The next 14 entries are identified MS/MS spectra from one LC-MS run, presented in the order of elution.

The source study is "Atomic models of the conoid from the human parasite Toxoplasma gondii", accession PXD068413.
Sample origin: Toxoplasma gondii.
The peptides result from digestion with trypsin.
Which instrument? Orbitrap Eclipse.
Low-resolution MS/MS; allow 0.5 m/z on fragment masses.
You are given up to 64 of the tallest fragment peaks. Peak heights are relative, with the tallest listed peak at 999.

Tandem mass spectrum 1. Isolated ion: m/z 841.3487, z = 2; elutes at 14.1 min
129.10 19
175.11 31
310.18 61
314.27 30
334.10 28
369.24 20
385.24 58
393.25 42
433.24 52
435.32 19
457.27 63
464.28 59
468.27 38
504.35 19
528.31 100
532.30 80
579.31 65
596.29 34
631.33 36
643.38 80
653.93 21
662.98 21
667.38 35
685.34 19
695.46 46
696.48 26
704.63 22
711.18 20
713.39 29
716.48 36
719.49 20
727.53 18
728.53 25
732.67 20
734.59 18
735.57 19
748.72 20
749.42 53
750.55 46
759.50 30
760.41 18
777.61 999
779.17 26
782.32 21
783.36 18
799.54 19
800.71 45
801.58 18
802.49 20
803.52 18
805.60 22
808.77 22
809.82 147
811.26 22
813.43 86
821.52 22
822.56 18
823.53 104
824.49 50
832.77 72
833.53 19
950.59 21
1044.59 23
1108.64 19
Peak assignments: 175.11 y1, 579.31 y4, 716.48 y5, 950.59 y7, 662.98 y11++, 433.24 y3-H2O, 643.38 b7-H2O
Candidate: DAGNSESASFHQM[Oxidation]ER
Estimated confidence: probable, 90%
Other contenders: none found
Mods: oxidation on M13; Formula: C66H100N22O28S; Precursor error: +1.8 ppm; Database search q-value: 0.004; Protein match: Apical complex lysine methyltransferase (TGME49_216080, A0A125YQK8)

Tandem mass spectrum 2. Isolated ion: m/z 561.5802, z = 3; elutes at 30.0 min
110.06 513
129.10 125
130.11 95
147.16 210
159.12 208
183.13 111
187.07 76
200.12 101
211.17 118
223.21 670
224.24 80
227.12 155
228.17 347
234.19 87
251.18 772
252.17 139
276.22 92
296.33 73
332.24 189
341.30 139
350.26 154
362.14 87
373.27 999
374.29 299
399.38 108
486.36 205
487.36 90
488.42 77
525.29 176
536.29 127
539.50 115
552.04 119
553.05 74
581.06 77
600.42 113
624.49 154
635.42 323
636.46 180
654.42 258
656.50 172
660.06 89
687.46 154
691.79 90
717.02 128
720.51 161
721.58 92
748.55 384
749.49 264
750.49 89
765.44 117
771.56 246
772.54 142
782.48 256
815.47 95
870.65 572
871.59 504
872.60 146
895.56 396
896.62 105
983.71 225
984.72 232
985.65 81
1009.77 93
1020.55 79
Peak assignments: 687.46 y5, 815.47 y6, 539.50 y8++, 656.50 y10++, 691.79 y11++, 748.55 y12++, 187.07 b2, 159.12 a2, 110.06 immonium H
Candidate: DANASM[Oxidation]YVQHDIM[Oxidation]R
Estimated confidence: probable, 90%
Other contenders: none found
Mods: oxidation on M6 and oxidation on M13; Formula: C68H107N21O25S2; Precursor error: -0.0 ppm; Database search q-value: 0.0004; Protein match: Uncharacterized protein (TGME49_266630, A0A125YLZ6)

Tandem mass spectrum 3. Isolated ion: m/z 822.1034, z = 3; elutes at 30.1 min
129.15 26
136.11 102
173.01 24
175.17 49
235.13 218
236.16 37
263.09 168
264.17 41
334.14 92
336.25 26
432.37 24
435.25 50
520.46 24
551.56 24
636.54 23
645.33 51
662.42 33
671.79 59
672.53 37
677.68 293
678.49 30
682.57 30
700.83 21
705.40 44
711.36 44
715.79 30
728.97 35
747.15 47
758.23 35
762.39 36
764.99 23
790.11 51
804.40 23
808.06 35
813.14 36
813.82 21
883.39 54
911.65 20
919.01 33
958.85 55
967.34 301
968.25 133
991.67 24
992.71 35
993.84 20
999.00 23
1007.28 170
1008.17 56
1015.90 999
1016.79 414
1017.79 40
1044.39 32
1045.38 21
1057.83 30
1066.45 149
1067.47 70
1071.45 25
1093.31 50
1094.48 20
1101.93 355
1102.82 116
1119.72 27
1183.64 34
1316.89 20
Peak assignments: 175.17 y1, 432.37 y3, 662.42 y5, 967.34 y17++, 1015.90 y18++, 677.68 y18+++, 1066.45 y19++, 1101.93 y20++, 263.09 b2, 334.14 b3, 435.25 b4, 235.13 a2, 136.11 immonium Y
Candidate: VYATPPAPRPVPVQSNQTEKER
Estimated confidence: confident, 99%
Other contenders: none found
Mods: none; Formula: C108H174N32O34; Precursor error: +0.5 ppm; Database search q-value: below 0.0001; Protein match: Rhoptry neck protein 2 (RON2, B6KV60)

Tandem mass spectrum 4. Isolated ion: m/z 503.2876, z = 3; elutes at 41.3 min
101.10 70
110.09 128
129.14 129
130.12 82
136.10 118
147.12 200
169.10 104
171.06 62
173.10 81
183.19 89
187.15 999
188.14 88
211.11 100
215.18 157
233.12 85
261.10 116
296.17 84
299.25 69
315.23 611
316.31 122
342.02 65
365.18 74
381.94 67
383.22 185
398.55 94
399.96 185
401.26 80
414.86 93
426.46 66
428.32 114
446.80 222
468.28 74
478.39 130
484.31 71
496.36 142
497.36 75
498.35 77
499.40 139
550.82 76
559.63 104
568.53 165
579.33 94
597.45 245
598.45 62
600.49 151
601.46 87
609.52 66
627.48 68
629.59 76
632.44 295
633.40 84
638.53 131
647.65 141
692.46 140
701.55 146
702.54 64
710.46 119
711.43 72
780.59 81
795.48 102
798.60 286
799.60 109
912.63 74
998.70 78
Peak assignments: 147.12 y1, 315.23 y3, 428.32 y4, 499.40 y5, 600.49 y6, 701.55 y7, 798.60 y8, 399.96 y8++, 998.70 y10, 568.53 y11++, 647.65 y13++, 215.18 b2, 299.25 b6++, 710.46 b7, 129.14 y1-H2O, 579.33 b6-H2O, 692.46 b7-H2O, 496.36 b10-H2O++, 187.15 a2, 597.45 b6 or b12++, 110.09 immonium H, 702.54 y7 13C, 711.43 b7 13C, 799.60 y8 13C
Candidate: TLGTHSLPTTALPAK
Estimated confidence: confident, 99%
Other contenders: none found
Mods: none; Formula: C67H114N18O21; Precursor error: +0.3 ppm; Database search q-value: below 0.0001; Protein match: Transmembrane protein (TGME49_321590, S8GK59)

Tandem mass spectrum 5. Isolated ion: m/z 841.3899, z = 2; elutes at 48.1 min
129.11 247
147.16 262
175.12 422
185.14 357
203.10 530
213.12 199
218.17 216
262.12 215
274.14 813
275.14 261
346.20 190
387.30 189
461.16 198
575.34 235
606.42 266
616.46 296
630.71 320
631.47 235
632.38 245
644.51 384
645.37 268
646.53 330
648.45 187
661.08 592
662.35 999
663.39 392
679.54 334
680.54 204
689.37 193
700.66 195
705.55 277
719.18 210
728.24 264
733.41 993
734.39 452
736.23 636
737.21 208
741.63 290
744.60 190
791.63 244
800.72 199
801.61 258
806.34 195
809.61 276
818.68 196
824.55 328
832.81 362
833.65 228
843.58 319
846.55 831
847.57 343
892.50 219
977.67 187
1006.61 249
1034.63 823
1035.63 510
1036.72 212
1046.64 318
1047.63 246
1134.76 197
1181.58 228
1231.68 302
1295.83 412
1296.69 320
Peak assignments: 147.16 y1, 218.17 y2, 346.20 y3, 461.16 y4, 575.34 y5, 662.35 y6, 733.41 y7, 846.55 y8, 977.67 y9, 1034.63 y10, 1181.58 y11, 203.10 b2, 274.14 b3, 387.30 b4, 129.11 y1-H2O, 185.14 b2-H2O, 175.12 a2, 648.45 b6 or y12++, 832.81 prec-H2O++, 663.39 y6 13C, 734.39 y7 13C, 847.57 y8 13C, 1035.63 y10 13C
Candidate: AMALNM[Oxidation]GMLASNDQAK
Estimated confidence: probable, 95%
Other contenders: AMALNMGM[Oxidation]LASNDQAK [unlikely, 5%]
Localization is not certain.
Mods: oxidation on M6; Formula: C67H116N20O24S3; Precursor error: +1.1 ppm; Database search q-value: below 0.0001; Protein match: 2-oxoglutarate/malate translocase OMT (OMT, A0A125YNC4)

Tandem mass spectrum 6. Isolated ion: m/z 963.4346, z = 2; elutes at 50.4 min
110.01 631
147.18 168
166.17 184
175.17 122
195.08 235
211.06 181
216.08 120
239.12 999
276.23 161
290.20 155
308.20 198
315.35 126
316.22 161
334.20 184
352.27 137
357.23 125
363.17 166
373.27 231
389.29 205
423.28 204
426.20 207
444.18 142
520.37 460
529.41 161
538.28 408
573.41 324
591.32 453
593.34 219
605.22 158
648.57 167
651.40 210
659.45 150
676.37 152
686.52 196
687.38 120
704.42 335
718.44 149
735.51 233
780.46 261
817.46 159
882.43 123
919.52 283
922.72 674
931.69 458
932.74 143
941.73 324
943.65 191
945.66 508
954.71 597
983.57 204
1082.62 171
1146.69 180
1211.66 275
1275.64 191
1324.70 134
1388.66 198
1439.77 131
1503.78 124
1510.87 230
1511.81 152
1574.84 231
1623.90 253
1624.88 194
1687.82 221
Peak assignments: 147.18 y1, 276.23 y2, 389.29 y3, 593.34 y5, 882.43 y7, 983.57 y8, 1275.64 y10, 1388.66 y11, 1503.78 y12, 1574.84 y13, 1687.82 y14, 239.12 b2, 352.27 b3, 423.28 b4, 538.28 b5, 651.40 b6, 780.46 b7, 943.65 b8, 704.42 y6-H2O, 334.20 b3-H2O, 520.37 b5-H2O, 211.06 a2, 954.71 prec-H2O++
Candidate: HTIADIEYTC[Carbamidomethyl]EGM[Oxidation]LEK
Estimated confidence: confident, 99%
Other contenders: none found
Mods: carbamidomethylation on C10 and oxidation on M13; Formula: C81H128N20O30S2; Precursor error: -0.0 ppm; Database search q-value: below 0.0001; Protein match: Myosin-B/C (O00936)

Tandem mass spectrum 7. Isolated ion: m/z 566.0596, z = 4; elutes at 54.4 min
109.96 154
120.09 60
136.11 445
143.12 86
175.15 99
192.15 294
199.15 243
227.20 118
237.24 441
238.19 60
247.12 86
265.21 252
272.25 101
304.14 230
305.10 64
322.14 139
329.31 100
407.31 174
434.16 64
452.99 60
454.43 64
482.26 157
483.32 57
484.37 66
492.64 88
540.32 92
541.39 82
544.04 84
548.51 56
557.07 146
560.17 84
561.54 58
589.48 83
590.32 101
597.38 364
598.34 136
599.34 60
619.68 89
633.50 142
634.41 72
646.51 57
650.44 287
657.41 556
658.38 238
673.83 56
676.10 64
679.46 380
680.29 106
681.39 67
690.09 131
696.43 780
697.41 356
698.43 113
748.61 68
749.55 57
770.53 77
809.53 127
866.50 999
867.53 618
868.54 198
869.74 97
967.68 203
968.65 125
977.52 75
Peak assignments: 175.15 y1, 657.41 y7, 329.31 y7++, 770.53 y8, 454.43 y9++, 227.20 b2, 696.43 b20+++, 199.15 a2, 560.17 y6 or b10++, 679.46 y19+++ or y13++, 109.96 immonium H, 658.38 y7 13C
Candidate: LLSPLELHTNVHHLPGADAAR
Estimated confidence: confident, 99%
Other contenders: none found
Mods: none; Formula: C100H161N31O29; Precursor error: +0.7 ppm; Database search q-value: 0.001; Protein match: Uncharacterized protein (TGME49_222270, S8F848)

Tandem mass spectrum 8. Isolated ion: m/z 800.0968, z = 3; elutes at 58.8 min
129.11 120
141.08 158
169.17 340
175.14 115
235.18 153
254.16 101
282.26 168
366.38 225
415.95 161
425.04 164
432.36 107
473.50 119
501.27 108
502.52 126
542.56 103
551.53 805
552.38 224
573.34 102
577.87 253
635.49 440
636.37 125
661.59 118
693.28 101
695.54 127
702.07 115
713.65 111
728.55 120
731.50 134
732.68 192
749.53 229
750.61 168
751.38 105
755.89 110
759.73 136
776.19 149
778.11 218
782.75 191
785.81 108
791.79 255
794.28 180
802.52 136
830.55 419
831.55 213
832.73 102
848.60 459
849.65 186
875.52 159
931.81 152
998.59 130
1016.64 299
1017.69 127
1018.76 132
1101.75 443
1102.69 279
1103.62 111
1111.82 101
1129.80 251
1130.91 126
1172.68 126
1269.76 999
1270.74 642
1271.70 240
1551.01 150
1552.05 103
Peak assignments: 175.14 y1, 432.36 y3, 661.59 y5, 875.52 y7, 1101.75 y9, 551.53 y9++, 1172.68 y10, 1269.76 y11, 635.49 y11++, 1551.01 y14, 776.19 y14++, 235.18 b2, 749.53 b8, 848.60 b9, 425.04 b9++, 473.50 b10++, 1016.64 b11, 1129.80 b12, 573.34 b6-H2O, 731.50 b8-H2O, 830.55 b9-H2O, 794.28 prec-H2O+++, 831.55 b9-H2O 13C, 849.65 b9 13C, 1017.69 b11 13C, 1102.69 y9 13C, 1130.91 b12 13C, 1270.74 y11 13C, 1552.05 y14 13C
Candidate: HPAIATASVPALPAPETLNDEKR
Estimated confidence: confident, 99%
Other contenders: none found
Mods: none; Formula: C105H172N30O34; Precursor error: +1.4 ppm; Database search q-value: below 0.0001; Protein match: Transmembrane protein (TGME49_311230, A0A125YPQ0)

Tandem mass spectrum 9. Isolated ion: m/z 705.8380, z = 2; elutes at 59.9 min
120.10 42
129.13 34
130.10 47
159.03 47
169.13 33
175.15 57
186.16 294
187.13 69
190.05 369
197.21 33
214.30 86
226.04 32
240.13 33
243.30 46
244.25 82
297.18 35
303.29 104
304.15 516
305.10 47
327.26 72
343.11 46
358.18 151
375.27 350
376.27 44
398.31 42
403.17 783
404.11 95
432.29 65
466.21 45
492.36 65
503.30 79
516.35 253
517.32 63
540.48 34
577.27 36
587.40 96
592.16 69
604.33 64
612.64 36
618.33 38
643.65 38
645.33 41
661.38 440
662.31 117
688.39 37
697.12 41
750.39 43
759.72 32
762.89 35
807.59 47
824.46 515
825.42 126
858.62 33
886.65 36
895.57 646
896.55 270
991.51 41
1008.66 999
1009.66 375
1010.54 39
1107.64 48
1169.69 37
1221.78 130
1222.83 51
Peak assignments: 175.15 y1, 303.29 y2, 432.29 y3, 503.30 y4, 604.33 y5, 661.38 y6, 824.46 y7, 895.57 y8, 1008.66 y9, 1107.64 y10, 1221.78 y11, 190.05 b1, 304.15 b2, 403.17 b3, 516.35 b4, 587.40 b5, 750.39 b6, 807.59 b7, 991.51 y9-NH3, 375.27 a3, 404.11 b3 13C, 517.32 b4 13C, 662.31 y6 13C, 825.42 y7 13C, 896.55 y8 13C, 1009.66 y9 13C, 1222.83 y11 13C
Candidate: [Acetyl]-M[Oxidation]NVLAYGTAEQR
Estimated confidence: confident, 99%
Other contenders: none found
Mods: acetylation on the N-terminus and oxidation on M1; Formula: C59H95N17O21S; Precursor error: +0.4 ppm; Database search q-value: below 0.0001; Protein match: Uncharacterized protein (TGME49_236950, A0A125YVX5)

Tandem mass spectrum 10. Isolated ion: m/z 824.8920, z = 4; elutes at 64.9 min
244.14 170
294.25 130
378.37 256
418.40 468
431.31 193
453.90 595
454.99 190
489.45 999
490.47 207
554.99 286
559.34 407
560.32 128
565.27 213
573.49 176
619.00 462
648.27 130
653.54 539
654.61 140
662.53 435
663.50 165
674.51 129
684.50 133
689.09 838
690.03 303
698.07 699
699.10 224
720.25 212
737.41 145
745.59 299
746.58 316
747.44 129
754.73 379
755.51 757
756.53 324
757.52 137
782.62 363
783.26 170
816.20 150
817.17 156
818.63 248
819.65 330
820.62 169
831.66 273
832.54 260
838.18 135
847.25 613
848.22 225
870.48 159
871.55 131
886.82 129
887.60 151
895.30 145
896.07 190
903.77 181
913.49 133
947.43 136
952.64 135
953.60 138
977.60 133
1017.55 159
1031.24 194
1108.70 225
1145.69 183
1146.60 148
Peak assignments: 294.25 y2, 431.31 y3, 559.34 y5, 755.51 y7, 378.37 y7++, 870.48 y8, 1017.55 y9, 1145.69 y11, 573.49 y11++, 746.58 y15++, 831.66 y17++, 1031.24 y21++, 244.14 b2, 720.25 b6, 418.40 b7++, 453.90 b8++, 977.60 b9, 489.45 b9++, 1108.70 b10, 619.00 b11++, 662.53 b12++, 698.07 b13++, 754.73 b14++, 818.63 b15++, 847.25 b16++, 903.77 b17++, 947.43 b18++, 838.18 b16-H2O++, 554.99 b10++ or y17+++, 565.27 b16+++ or b5-H2O, 560.32 y5 13C, 756.53 y7 13C, 1146.60 y11 13C
Candidate: SRPELHDAAMQSAIQGLSGSDGAM[Oxidation]DPVGAHFK
Estimated confidence: confident, 99%
Other contenders: none found
Mods: oxidation on M24; Formula: C138H218N42O48S2; Precursor error: +1.2 ppm; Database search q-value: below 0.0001; Protein match: Uncharacterized protein (TGME49_231410, A0A125YYF7)

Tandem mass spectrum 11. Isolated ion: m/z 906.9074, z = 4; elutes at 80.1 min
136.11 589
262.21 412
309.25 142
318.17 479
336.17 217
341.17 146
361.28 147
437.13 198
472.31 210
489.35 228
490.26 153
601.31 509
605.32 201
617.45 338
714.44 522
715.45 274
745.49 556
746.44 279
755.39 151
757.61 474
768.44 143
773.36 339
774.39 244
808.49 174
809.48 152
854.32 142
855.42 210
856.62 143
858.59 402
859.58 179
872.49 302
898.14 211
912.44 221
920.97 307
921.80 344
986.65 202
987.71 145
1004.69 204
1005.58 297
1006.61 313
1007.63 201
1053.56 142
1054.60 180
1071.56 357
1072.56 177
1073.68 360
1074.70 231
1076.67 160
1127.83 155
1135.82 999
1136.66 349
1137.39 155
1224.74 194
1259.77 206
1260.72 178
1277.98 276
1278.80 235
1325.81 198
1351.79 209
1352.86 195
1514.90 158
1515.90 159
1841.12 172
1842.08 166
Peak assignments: 262.21 y2, 361.28 y3, 489.35 y4, 617.45 y5, 309.25 y5++, 745.49 y6, 858.59 y7, 986.65 y8, 1073.68 y9, 1351.79 y11, 1514.90 y12, 1841.12 y15, 920.97 y15++, 1135.82 y19++, 1277.98 y22++, 773.36 b7, 1071.56 b10, 1137.39 b21++, 755.39 b7-H2O, 854.32 b8-H2O, 855.42 b8-NH3, 1053.56 b10-H2O, 472.31 y4-NH3 or b9++, 872.49 b8 or y14++, 136.11 immonium Y, 746.44 y6 13C, 859.58 y7 13C, 987.71 y8 13C, 1072.56 b10 13C, 1074.70 y9 13C, 1352.86 y11 13C, 1515.90 y12 13C, 1842.08 y15 13C
Candidate: M[Oxidation]GSM[Oxidation]GNYVAQPEGGMEIPTQYDYSQLQQQVSR
Estimated confidence: probable, 90%
Other contenders: none found
Mods: oxidation on M1 and oxidation on M4; Formula: C152H234N42O55S3; Precursor error: +1.1 ppm; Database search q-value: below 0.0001; Protein match: Multi-pass transmembrane protein (TGME49_219270, A0A125YRY4)

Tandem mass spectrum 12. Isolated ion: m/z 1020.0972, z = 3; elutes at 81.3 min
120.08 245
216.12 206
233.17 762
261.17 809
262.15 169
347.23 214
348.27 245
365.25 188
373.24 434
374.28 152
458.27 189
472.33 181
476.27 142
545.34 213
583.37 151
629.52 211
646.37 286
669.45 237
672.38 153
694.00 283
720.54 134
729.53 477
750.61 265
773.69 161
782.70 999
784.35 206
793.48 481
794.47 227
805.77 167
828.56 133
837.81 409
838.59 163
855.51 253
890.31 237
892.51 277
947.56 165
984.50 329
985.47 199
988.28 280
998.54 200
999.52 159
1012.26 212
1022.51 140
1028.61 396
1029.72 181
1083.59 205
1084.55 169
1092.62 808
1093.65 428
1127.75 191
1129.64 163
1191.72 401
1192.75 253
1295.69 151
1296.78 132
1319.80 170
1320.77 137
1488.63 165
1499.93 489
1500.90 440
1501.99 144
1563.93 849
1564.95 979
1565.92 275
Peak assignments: 669.45 y5, 784.35 y6, 855.51 y7, 984.50 y8, 1083.59 y9, 1488.63 y12, 998.54 b10, 629.52 b12++, 694.00 b13++, 729.53 b14++, 988.28 b18++, 892.51 y15-H2O++, 720.54 b14-H2O++, 216.12 a3, 985.47 y8 13C, 999.52 b10 13C, 1084.55 y9 13C
Candidate: EGGRPAADEDMQEALEEM[Oxidation]VEADEMYAR
Estimated confidence: probable, 90%
Other contenders: none found
Mods: oxidation on M18; Formula: C123H192N34O51S3; Precursor error: +2.0 ppm; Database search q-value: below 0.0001; Protein match: Calmodulin (TGME49_257680, A0A125YYD4)

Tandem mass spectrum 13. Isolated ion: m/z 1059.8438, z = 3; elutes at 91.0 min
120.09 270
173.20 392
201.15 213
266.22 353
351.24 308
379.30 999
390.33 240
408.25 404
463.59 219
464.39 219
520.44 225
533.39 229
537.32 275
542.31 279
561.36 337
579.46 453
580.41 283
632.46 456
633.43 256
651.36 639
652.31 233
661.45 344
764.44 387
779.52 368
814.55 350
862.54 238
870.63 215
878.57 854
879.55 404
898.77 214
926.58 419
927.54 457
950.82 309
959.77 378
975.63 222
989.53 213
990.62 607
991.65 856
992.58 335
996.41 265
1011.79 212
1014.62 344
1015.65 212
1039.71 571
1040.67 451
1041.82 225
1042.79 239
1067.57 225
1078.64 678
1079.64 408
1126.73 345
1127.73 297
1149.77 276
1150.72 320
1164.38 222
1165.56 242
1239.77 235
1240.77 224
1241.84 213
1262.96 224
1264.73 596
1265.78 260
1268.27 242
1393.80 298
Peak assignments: 408.25 y3, 537.32 y4, 651.36 y5, 764.44 y6, 878.57 y7, 991.65 y8, 1078.64 y9, 1149.77 y10, 1264.73 y11, 1393.80 y12, 926.58 y17++, 201.15 b2, 579.46 b6, 1126.73 b11, 1239.77 b12, 1150.72 b23++, 390.33 y3-H2O, 814.55 b9-H2O, 173.20 a2, 120.09 immonium F, 652.31 y5 13C, 879.55 y7 13C, 992.58 y8 13C, 1079.64 y9 13C, 1127.73 b11 13C, 1240.77 b12 13C, 1265.78 y11 13C
Candidate: TVPPALPGVM[Oxidation]FLSGGQSEEDASLNLNEM[Oxidation]NK
Estimated confidence: confident, 99%
Other contenders: none found
Mods: oxidation on M10 and oxidation on M28; Formula: C135H217N35O49S2; Precursor error: +2.8 ppm; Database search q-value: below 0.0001; Protein match: Fructose-bisphosphate aldolase 1 (ald-1, Q8I8I2)

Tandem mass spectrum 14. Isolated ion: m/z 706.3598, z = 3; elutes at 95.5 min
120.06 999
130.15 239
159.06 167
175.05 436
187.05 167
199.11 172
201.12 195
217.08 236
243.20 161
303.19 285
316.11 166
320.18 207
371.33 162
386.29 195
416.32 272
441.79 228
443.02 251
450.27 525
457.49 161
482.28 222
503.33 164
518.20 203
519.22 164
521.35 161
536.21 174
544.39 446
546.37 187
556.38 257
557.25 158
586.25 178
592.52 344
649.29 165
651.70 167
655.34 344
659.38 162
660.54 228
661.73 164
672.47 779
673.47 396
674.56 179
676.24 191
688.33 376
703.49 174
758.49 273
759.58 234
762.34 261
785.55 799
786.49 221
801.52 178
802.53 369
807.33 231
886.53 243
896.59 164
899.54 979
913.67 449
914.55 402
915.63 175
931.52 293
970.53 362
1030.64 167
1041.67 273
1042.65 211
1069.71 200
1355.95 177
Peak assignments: 175.05 y1, 303.19 y2, 416.32 y3, 544.39 y4, 672.47 y5, 785.55 y6, 913.67 y7, 457.49 y7++, 1041.67 y8, 521.35 y8++, 899.54 y15++, 320.18 b3, 536.21 b5, 649.29 b6, 762.34 b7, 896.59 y7-NH3, 518.20 b5-H2O, 120.06 immonium F, 673.47 y5 13C, 786.49 y6 13C, 1042.65 y8 13C
Candidate: DGFSELLDAQQQLQQLQR
Estimated confidence: confident, 99%
Other contenders: none found
Mods: none; Formula: C90H145N27O32; Precursor error: +1.3 ppm; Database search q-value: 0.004; Protein match: Uncharacterized protein (TGME49_207370, S8GKV7)